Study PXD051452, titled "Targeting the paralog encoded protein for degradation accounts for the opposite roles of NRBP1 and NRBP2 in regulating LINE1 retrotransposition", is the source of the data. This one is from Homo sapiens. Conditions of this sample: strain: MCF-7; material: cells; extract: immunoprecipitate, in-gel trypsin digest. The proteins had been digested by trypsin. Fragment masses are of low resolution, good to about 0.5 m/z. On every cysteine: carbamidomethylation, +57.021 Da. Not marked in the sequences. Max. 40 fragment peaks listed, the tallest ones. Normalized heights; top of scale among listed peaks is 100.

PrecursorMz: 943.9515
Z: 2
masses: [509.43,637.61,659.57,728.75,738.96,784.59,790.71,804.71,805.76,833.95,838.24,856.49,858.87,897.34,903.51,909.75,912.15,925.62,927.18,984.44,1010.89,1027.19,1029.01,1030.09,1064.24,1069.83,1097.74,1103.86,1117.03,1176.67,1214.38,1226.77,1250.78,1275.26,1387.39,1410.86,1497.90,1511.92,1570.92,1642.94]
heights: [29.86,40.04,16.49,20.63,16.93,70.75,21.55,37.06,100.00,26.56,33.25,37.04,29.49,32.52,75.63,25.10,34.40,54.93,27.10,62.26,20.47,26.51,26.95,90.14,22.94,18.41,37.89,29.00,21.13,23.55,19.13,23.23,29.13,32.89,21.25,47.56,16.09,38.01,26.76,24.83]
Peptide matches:
  DPYTGQQISLFQAM(diox)QK	0.85
  something else	0.15
Modified residues: dioxidation on M14
Molecular formula: C82H127N21O28S
Calculated monoisotopic mass: 1885.8880 Da
Matched intensity: 39%
Backbone bonds with an ion: 9 of 15
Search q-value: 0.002
Observed mass: 1885.888 Da
Stretches of unproven order: D1-P2, G5-Q7, A13-K16
Peak annotations: {"509.43": "y4", "637.61": "y5", "784.59": "y6", "790.71": "b7", "838.24": "y14^2", "897.34": "y7", "903.51": "b8", "984.44": "y8", "1097.74": "y9", "1103.86": "b10", "1250.78": "b11", "1410.86": "y12", "1511.92": "y13"}